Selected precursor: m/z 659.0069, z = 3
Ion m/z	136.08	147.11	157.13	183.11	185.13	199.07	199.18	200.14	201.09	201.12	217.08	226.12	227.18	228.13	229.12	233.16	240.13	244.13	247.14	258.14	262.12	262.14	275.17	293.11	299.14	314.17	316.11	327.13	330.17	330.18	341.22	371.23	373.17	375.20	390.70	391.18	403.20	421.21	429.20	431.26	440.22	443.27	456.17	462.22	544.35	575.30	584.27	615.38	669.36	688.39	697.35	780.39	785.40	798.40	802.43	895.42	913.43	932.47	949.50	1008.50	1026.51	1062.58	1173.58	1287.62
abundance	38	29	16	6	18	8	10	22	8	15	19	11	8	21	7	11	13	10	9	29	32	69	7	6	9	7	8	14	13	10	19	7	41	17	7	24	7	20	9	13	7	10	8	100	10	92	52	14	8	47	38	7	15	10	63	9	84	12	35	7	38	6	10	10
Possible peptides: {"KEYYITDLFNLLAEDK": 0.99}
Chemical formula: C92H139N19O29 | Calculated monoisotopic mass: 1973.9986 Da | Precursor error: +0.1 ppm | Intensity explained: 92% | Bond coverage: 14 of 15 | Species: Coprothermobacter proteolyticus | Stretches of unproven order: K1-E2
Annotation: y1 (147.11), y2 (262.14), y3 (391.18), y4 (462.22), y5 (575.30), y6 (688.39), y7 (802.43), y8 (949.50), y9 (1062.58), b2 (258.14), b3 (421.21), b4 (584.27), b5 (697.35), b6 (798.40), b7 (913.43), b8 (1026.51), b9 (1173.58), b10 (1287.62), y2-H2O (244.13), y3-H2O (373.17), y7-NH3 (785.40), y8-NH3 (932.47), b2-H2O (240.13), b3-H2O (403.20), b6-H2O (780.39), b6-H2O++ (390.70), b7-H2O (895.42), b8-H2O (1008.50), a5 (669.36), LA-CO internal (157.13), LA internal (185.13), TD-H2O internal (199.07), LL-CO internal (199.18), NL-CO internal (200.14), AE internal (201.09), DL-CO internal (201.12), TD internal (217.08), LL internal (227.18), NL internal (228.13), DL internal (229.12), FN internal (262.12), EY internal (293.11), YY-CO internal (299.14), LAE internal (314.17), AED internal (316.11), YY internal (327.13), ITD internal (330.17), NLL internal (341.22), LFN internal (375.20), LAED internal (429.20), YYI internal (440.22), EYY internal (456.17), immonium Y (136.08)

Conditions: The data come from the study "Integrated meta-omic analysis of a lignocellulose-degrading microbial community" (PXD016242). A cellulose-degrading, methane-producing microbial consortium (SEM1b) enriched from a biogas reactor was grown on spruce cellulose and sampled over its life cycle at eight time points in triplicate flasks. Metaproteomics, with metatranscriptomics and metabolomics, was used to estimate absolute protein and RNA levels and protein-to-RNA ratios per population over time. Sample details: organism: SEM1b microbial consortium (Ruminiclostridium thermocellum, Coprothermobacter proteolyticus, Methanothermobacter thermautotrophicus and others); material: cells from culture; medium: spruce cellulose medium; time: 18 h. Protease used: trypsin. Tandem mass spectra were obtained on Q Exactive by means of HCD fragmentation.